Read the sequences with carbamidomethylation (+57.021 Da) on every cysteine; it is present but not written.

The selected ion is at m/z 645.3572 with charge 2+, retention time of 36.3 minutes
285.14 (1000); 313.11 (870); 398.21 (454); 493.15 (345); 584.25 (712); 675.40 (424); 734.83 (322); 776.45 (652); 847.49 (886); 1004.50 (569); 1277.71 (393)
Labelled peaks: y6 675.40, y7 776.45, y8 847.49, b3-NH3 313.11
Top candidate: QSNLATGLSK[+72.0211]AK
Probability correct: 30%
Other possibilities: QSNLATGLSKAK[+72.0211], probability 5%; something unlisted, probability 65%
The fragments leave the site open.

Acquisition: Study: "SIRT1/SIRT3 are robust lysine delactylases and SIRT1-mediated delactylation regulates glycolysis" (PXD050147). The analysed material came from Homo sapiens. The sample: strain: HepG2; material: cells; health: hepatoblastoma; genotype: SIRT1 knockout; extract: lysine lactylation peptide enrichment (pan anti-Kla). The proteins underwent trypsin digestion. Measured on Q Exactive HF (HCD).